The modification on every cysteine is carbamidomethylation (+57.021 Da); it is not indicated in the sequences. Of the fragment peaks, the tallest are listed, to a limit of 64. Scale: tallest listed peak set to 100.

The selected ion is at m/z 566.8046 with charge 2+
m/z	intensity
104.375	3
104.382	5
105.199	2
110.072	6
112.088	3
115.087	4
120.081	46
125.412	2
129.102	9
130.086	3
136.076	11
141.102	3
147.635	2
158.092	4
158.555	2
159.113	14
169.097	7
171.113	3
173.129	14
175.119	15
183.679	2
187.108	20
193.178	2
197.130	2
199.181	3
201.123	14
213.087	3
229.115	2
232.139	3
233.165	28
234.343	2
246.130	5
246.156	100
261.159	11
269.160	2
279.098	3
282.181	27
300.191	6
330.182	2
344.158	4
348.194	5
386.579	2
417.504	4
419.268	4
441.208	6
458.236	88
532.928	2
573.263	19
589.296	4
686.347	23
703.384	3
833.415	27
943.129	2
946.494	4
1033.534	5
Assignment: VSLFIDPDAR
Estimated probability: 0.99
Elemental formula: C51H81N13O16 | Theoretical neutral mass: 1131.5924 Da | Precursor error: +2.0 ppm | Explained intensity: 83% | Bonds covered: 8 of 9 | Measured neutral mass: 1131.595 Da
Annotation: y1 at 175.119, y2 at 246.156, y4 at 458.236, y5 at 573.263, y6 at 686.347, y7 at 833.415, y8 at 946.494, y9 at 1033.534, b2 at 187.108, b3 at 300.191, y1-NH3 at 158.092, y3-NH3 at 344.158, y4-NH3 at 441.208, b2-H2O at 169.097, b3-H2O at 282.181, a2 at 159.113, SL-CO internal at 173.129, SL internal at 201.123, DP internal at 213.087, LF-CO internal at 233.165, LF internal at 261.159, SLF-H2O internal at 330.182, SLF internal at 348.194, R-NH3 immonium at 112.088, F immonium at 120.081

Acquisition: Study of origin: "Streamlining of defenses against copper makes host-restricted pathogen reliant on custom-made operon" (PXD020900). Biological source: Bordetella bronchiseptica. The sample: material: cells; medium: Stainer-Scholte medium. The peptides come from proteins digested with trypsin. Measurements were performed with Q Exactive as the instrument.